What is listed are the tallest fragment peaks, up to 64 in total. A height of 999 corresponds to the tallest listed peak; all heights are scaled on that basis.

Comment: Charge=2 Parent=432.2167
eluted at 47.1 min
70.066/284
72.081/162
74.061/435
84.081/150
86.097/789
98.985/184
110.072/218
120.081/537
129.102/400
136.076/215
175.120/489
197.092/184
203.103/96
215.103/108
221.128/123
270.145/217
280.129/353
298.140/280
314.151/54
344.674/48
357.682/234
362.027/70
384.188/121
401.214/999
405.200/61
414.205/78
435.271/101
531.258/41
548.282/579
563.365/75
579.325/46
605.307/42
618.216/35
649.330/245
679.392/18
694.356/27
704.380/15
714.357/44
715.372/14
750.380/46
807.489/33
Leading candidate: [+42.0106]-ATTFPER - high
Mods: acetylation on the N-terminus | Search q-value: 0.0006 | Observed mass: 862.419 Da
Labelled peaks:
P immonium: 70.07
T immonium: 74.06
F immonium: 120.08
y1: 175.12
b2-H2O: 197.09
internal-TT: 203.10
b2: 215.10
b3-H2O: 298.14
y3-NH3: 384.19
y3: 401.21
y4-NH3: 531.26
y4: 548.28
y5: 649.33
y6: 750.38

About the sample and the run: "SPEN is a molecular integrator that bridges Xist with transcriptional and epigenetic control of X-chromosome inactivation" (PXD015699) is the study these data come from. The sample was prepared from Mus musculus. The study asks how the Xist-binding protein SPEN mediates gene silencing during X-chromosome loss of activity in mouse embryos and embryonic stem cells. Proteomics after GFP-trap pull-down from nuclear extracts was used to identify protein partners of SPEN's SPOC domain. Experimental condition: material: nuclear extract; extract: GFP-trap immunoprecipitate. Protease: trypsin. Which instrument and fragmentation? Q Exactive HF-X and HCD.